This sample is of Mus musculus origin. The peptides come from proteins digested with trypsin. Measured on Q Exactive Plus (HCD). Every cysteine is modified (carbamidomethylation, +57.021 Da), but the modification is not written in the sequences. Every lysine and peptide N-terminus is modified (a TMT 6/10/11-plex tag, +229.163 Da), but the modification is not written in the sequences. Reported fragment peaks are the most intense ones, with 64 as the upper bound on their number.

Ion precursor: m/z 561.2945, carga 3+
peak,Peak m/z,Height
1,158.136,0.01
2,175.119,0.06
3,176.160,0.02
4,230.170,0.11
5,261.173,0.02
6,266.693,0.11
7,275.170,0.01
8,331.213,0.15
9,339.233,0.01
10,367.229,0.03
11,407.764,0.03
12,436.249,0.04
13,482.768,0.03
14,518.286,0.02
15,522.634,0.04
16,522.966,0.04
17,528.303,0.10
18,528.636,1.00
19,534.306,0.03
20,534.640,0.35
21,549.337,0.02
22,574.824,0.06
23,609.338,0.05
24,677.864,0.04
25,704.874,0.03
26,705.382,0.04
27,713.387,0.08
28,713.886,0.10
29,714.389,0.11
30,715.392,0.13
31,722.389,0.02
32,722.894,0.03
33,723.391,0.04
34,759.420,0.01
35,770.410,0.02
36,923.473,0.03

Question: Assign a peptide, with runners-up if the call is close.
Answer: HS[+79.9663]LASTDEKR
Reliability: 99%

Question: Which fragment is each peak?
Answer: 175.119 [y1], 230.170 [whole tag], 266.693 [y2(2+)], 275.170 [b3-H3PO4(2+)], 331.213 [y3(2+)], 339.233 [a1], 367.229 [b1], 436.249 [b2-H3PO4], 482.768 [y6(2+)], 518.286 [y7(2+)], 528.636 [precursor-H3PO4(3+)], 549.337 [b3-H3PO4], 574.824 [y8(2+)], 609.338 [y9-H3PO4(2+)], 759.420 [y4-NH3], 923.473 [b7-H3PO4]

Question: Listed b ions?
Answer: b1.

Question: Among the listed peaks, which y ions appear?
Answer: y1, y2, y3, y6, y7 and y8.

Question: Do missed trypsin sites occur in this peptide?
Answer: Missed cleavages: 1; C-terminal to K9.